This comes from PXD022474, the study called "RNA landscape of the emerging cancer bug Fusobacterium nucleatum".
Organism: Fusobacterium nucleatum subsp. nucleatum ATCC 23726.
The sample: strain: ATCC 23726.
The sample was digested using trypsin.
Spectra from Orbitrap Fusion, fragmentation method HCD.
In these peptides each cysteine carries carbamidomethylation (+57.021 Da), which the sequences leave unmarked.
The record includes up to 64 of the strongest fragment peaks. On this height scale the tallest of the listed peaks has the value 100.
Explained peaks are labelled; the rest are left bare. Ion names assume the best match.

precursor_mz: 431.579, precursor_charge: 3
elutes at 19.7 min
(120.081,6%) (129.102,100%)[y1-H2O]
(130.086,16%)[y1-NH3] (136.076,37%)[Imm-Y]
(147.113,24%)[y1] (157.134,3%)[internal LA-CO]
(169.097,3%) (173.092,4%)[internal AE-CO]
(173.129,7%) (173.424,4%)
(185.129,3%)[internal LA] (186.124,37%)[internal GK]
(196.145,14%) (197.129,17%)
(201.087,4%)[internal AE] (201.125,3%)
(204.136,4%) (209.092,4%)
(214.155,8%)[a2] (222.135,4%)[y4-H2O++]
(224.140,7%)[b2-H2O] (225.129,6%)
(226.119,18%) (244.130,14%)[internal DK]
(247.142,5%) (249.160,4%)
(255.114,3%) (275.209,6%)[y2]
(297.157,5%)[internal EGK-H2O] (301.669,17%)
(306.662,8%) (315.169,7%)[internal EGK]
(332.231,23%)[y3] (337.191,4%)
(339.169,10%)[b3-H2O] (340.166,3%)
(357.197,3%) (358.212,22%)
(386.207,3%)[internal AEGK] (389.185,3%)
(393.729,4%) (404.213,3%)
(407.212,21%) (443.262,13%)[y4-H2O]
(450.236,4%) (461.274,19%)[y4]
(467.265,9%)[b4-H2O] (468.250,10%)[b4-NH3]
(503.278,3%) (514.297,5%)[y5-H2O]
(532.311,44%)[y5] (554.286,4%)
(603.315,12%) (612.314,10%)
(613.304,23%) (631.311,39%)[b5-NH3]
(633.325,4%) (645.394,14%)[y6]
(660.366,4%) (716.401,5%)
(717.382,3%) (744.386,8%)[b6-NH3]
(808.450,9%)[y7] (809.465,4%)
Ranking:
1. QLDKYLAEGKK (0.99)
PTMs: none | Matched intensity: 65% | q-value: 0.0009 | Protein match: 2-hydroxyglutaryl-CoA dehydratase D-component (hgdB, D5RC19) | Protein positions: 21-31 | Precursor neutral mass: 1291.715 Da | Order taken from the database: Q1-K4